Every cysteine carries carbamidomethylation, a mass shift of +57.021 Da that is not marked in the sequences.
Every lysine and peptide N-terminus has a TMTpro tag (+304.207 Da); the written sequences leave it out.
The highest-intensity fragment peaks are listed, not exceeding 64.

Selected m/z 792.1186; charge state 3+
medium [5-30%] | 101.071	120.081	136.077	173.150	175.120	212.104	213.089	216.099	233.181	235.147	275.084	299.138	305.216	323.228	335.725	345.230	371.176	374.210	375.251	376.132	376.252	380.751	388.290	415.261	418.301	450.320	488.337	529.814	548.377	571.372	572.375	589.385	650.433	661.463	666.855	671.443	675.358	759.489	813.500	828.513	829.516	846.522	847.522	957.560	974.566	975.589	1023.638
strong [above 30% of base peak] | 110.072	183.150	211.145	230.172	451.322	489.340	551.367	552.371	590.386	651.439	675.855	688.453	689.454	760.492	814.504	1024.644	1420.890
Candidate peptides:
1. AITVASQTNCPLYVTK (0.99)
Formula: C93[13C]14H178N22[15N]4O31S; Share of listed intensity explained: 59%; Backbone bonds with an ion: 12 of 15; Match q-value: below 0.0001; Organism: Mus musculus
Ion assignments: 451.322 [y1], 552.371 [y2], 651.439 [y3], 814.504 [y4], 1024.644 [y6], 376.252 [b1], 489.340 [b2], 590.386 [b3], 689.454 [b4], 760.492 [b5], 847.522 [b6], 975.589 [b7], 572.375 [b3-H2O], 671.443 [b4-H2O], 829.516 [b6-H2O], 661.463 [a4], 183.150 [int(PL-CO)], 211.145 [int(PL)], 216.099 [int(SQ)], 275.084 [int(NC)], 371.176 [int(CPL)], 374.210 [int(PLY)], 376.132 [int(TNC)], 101.071 [Imm-Q], 136.077 [Imm-Y], 305.216 [cleaved tag]

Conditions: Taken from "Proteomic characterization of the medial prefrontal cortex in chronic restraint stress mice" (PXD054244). The sample was taken from Mus musculus. Sample conditions: material: medial prefrontal cortex. Proteolysis: trypsin. Acquisition was done on Orbitrap Fusion Lumos.